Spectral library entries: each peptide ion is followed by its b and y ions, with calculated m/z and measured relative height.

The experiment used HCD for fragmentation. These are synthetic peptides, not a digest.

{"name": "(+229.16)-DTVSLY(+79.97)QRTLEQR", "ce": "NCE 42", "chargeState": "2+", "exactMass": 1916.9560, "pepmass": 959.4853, "ions": [[345.20,1000,"b1"],[446.24,630,"b2"],[175.12,530,"y1"],[303.18,530,"y2"],[545.30,480,"y4"],[632.35,450,"b4"],[745.43,290,"b5"],[646.35,270,"y5"],[432.22,110,"y3"],[988.46,110,"b6"],[787.39,60,"y12^2"]]}

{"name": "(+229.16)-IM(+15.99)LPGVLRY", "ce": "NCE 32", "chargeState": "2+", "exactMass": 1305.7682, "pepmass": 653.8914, "ions": [[343.25,1000,"b1"],[563.35,930,"b8^2"],[704.41,830,"y6"],[603.37,590,"b3"],[856.52,570,"b6"],[964.53,370,"y8"],[490.29,360,"b2"],[817.49,320,"y7"],[757.45,290,"b5"],[969.60,250,"b7"],[182.08,100,"y1"],[338.18,100,"y2"],[451.27,80,"y3"],[607.36,70,"y5"],[550.33,30,"y4"]]}

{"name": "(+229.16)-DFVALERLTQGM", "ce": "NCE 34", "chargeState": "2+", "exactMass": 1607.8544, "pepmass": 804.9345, "ions": [[345.20,1000,"b1"],[662.37,570,"b4"],[591.33,550,"b3"],[492.27,530,"b2"],[775.46,400,"b5"],[1264.67,380,"y11"],[1018.53,360,"y9"],[530.80,300,"b7^2"],[705.37,260,"y6"],[904.50,240,"b6"],[701.90,210,"b10^2"],[1117.60,180,"y10"],[730.41,160,"b11^2"],[947.50,120,"y8"],[150.06,100,"y1"],[335.14,100,"y3"],[637.87,90,"b9^2"],[834.41,90,"y7"],[587.35,60,"b8^2"],[207.08,50,"y2"],[436.19,50,"y4"],[1060.60,30,"b7"],[549.27,20,"y5"],[1274.73,20,"b9"]]}

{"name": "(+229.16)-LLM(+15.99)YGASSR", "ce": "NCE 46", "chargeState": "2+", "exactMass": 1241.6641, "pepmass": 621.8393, "ions": [[343.25,1000,"b1"],[175.12,770,"y1"],[456.34,640,"b2"],[640.30,250,"y6"],[262.15,220,"y2"],[477.24,160,"y5"],[603.37,120,"b3"],[349.18,80,"y3"],[420.22,70,"y4"]]}

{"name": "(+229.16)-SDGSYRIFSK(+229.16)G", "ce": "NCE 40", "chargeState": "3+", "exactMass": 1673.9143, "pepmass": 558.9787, "ions": [[622.35,1000,"y9^2"],[667.40,750,"y4"],[520.33,700,"y3"],[432.23,680,"b2"],[576.28,660,"b4"],[448.23,420,"b6^2"],[780.48,380,"y5"],[433.30,330,"y2"],[739.35,180,"b5"],[489.25,140,"b3"],[679.87,140,"y10^2"],[317.20,90,"b1"],[550.33,60,"y7^2"],[468.80,50,"y6^2"],[504.77,40,"b7^2"],[578.30,30,"b8^2"]]}